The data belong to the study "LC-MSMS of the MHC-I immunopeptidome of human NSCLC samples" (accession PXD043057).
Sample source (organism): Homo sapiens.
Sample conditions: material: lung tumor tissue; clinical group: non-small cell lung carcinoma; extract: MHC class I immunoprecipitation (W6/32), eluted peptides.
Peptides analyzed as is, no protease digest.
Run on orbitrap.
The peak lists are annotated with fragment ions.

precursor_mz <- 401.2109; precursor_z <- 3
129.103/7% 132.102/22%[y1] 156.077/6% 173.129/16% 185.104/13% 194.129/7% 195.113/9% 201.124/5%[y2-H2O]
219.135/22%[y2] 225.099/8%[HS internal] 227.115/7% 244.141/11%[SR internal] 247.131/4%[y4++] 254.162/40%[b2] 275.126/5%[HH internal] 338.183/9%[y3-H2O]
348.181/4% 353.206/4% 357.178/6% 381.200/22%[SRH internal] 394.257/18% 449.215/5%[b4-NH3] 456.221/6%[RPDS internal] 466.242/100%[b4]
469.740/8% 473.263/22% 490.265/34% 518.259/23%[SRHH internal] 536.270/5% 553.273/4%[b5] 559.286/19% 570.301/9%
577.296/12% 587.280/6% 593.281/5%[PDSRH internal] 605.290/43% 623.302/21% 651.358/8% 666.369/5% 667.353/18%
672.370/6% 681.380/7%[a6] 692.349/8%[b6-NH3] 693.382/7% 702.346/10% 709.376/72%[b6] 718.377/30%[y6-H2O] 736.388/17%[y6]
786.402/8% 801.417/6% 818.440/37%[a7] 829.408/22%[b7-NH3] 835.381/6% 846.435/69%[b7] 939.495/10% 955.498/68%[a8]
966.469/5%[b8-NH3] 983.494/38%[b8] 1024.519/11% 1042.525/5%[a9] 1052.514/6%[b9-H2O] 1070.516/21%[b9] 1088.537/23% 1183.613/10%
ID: PRPDSRHHSL (prob. 0.99)
Theoretical neutral mass: 1200.6112 Da | Intensity explained: 63% | Taxon: Homo sapiens | Precursor neutral mass: 1200.611 Da